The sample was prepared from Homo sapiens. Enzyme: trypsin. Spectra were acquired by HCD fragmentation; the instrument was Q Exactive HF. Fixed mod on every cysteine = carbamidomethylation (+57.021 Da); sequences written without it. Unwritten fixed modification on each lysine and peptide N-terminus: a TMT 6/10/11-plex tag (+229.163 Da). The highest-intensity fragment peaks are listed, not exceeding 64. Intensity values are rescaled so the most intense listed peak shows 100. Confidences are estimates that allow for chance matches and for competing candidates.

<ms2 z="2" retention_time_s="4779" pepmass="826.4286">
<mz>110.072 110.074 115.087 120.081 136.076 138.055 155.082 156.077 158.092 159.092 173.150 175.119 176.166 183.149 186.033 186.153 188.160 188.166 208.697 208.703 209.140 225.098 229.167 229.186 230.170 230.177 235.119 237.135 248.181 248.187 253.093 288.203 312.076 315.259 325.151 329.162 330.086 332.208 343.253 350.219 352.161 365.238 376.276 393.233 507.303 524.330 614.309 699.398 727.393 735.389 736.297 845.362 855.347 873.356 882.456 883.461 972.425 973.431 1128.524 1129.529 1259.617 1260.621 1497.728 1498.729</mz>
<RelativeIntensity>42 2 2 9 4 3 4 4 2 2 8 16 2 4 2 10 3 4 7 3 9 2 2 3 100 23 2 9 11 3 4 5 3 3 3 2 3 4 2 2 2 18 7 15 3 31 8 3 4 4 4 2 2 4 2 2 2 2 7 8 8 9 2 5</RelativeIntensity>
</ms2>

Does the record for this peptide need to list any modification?
No modification to report.

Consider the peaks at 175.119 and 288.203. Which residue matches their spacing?
Gap: 113.084 | Match: leucine or isoleucine (L/I) | Residue mass: 113.084

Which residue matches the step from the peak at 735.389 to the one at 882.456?
Observed 147.067, residue mass 147.068, matched to phenylalanine (F).

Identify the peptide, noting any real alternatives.
YPGSTFMDHVLR [near certain, 99%]

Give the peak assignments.
| m/z | ion |
|---|---|
| 110.072 | Imm-H |
| 120.081 | Imm-F |
| 136.076 | Imm-Y |
| 158.092 | y1-NH3 |
| 175.119 | y1 |
| 230.170 | cleaved tag |
| 288.203 | y2 |
| 350.219 | internal HVL |
| 352.161 | internal DHV |
| 365.238 | a1 |
| 393.233 | b1 |
| 507.303 | y4-NH3 |
| 524.330 | y4 |
| 735.389 | b5 |
| 882.456 | b6 |
| 883.461 | b6 isotope |
| 1128.524 | b8 |
| 1129.529 | b8 isotope |
| 1259.617 | y11 |
| 1260.621 | y11 isotope |

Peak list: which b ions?
b1, b5, b6 and b8.

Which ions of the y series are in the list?
y1, y2, y4 and y11.

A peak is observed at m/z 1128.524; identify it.
m/z 1128.524, ion b8, the first 8 residues (YPGSTFMD), charge 1+.